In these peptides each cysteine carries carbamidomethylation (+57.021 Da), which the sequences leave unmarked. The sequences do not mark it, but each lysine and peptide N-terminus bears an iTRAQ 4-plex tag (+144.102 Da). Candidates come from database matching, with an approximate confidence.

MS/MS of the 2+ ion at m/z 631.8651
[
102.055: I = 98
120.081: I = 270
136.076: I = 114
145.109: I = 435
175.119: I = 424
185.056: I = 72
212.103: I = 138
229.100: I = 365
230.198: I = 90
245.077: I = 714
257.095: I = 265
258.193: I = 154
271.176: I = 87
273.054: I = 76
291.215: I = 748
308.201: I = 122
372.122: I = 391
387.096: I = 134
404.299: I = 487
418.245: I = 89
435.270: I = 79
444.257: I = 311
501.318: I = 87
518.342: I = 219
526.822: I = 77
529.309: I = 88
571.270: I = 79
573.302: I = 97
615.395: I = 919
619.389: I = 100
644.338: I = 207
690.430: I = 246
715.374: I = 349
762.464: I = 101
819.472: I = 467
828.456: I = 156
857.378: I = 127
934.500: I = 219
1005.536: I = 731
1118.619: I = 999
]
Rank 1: LADEAALFLR (confident, 99%)
Precursor mass error: +0.3 ppm; Cleavages seen: 8 of 9; From protein: Steryl-sulfatase (Sts, P50427); Protein's organism: Mus musculus; Measured neutral mass: 1261.716 Da; Order not shown by the fragments: F8-L9
Interpreted peaks:
175.119	y1
435.270	y3
619.389	y5
690.430	y6
819.472	y7
934.500	y8
1005.536	y9
258.193	b1
444.257	b3
573.302	b4
644.338	b5
715.374	b6
828.456	b7
271.176	y2-NH3
418.245	y3-NH3
230.198	a1
102.055	immonium E
120.081	immonium F
145.109	intact tag

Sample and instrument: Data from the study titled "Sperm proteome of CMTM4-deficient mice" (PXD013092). Sample species: Mus musculus. The sample: material: sperm; itraq mix: Cmtm4 knockout and wild type. The digestion used trypsin. The instrument was Q Exactive.